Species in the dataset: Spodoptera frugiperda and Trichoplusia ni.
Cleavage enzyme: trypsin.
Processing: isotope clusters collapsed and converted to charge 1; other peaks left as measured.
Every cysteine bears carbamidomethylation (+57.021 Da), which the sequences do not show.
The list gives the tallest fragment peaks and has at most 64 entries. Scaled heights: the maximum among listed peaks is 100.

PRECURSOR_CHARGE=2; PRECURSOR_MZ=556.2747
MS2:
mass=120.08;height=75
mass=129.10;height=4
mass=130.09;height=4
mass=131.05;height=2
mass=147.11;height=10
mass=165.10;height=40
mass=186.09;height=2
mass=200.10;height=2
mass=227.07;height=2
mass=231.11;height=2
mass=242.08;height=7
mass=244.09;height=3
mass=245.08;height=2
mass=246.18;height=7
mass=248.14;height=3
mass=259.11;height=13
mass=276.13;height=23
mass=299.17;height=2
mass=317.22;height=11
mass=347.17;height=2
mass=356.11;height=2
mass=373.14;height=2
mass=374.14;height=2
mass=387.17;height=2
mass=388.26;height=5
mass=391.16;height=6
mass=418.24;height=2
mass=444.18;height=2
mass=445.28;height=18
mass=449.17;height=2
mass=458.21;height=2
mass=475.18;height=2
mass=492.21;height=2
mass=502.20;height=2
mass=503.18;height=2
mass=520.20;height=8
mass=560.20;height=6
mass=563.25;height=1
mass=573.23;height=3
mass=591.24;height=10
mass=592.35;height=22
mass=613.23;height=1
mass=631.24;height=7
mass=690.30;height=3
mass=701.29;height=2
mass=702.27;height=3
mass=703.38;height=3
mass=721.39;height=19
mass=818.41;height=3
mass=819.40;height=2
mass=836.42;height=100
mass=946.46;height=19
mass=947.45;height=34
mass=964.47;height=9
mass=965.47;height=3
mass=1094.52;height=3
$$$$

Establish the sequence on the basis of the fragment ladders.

The neutral mass is 1110.535 Da for the 2+ precursor at m/z 556.2747.

From the C-terminus, the y series, with water plus one proton (19.018) as its origin:
y1 147.11: +128.09 = K
y2 246.18: +99.07 = V
y3 317.22: +71.04 = A
y4 388.26: +71.04 = A
y5 445.28: +57.02 = G
y6 592.35: +147.07 = F
y7 721.39: +129.04 = E
y8 836.42: +115.03 = D
y9 964.47: +128.05 = Q
Beyond the last y ion, up to the whole peptide (MH+): 147.07 = F

Series: b; read from: N-terminus; start: a proton (1.007):
b2 276.13: +275.12 = perhaps F + Q, or K + M(+15.99) (order unknown)
b3 391.16: +115.03 = D
b4 520.20: +129.04 = E

The peptide FQDEFGAAVK is the match, with a theoretical mass of 1110.535 Da.

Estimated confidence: 0.99
Peak labels: immonium F = 120.08; y1-H2O = 129.10; y1-NH3 = 130.09; y1 = 147.11; int(GAA) = 200.10; int(DE-H2O) = 227.07; int(QD) = 244.09; int(DE) = 245.08; y2 = 246.18; a2 = 248.14; b2-NH3 = 259.11; b2 = 276.13; int(GAAV) = 299.17; y3 = 317.22; int(FGAA) = 347.17; b3-NH3 = 374.14; y4 = 388.26; b3 = 391.16; y5 = 445.28; int(DEFG) = 449.17; a4 = 492.21; b4-H2O = 502.20; b4-NH3 = 503.18; b4 = 520.20; y6 = 592.35; y7-H2O = 703.38; y7 = 721.39; y8-H2O = 818.41; y8-NH3 = 819.40; y8 = 836.42; y9-H2O = 946.46; y9-NH3 = 947.45; y9 = 964.47